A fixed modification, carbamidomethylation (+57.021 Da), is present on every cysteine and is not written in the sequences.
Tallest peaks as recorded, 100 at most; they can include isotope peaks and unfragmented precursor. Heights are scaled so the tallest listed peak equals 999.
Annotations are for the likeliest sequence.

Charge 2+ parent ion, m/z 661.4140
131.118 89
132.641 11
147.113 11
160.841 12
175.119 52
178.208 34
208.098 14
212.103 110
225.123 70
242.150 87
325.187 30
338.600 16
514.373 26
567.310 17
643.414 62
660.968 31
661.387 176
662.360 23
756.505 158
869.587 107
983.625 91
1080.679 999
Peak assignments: y9+ = 1080.679, y6+ = 756.505, internal-PN = 212.103, y7+ = 869.587, y8+ = 983.625, b2+ = 242.150, b2-NH3+ = 225.123, y5+ = 643.414, y1+ = 175.119, internal-PNI = 325.187, y4+ = 514.373
Top candidate: LQPNILEILLR 99%
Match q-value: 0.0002
Observed mass: 1320.813 Da

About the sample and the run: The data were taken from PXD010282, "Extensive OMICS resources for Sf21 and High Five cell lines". Species listed for the study: Spodoptera frugiperda and Trichoplusia ni. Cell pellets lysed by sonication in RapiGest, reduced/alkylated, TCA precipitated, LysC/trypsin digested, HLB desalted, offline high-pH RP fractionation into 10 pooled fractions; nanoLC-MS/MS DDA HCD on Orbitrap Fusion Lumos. The sample: strain: High Five; material: cells; extract: tryptic peptides, high pH reversed-phase prefractionated; method: MaxQuant Andromeda peak list, HCD FTMS. Digestion enzyme: trypsin. The peak lists were processed by MaxQuant, which moves fragments of known charge to their 1+ m/z.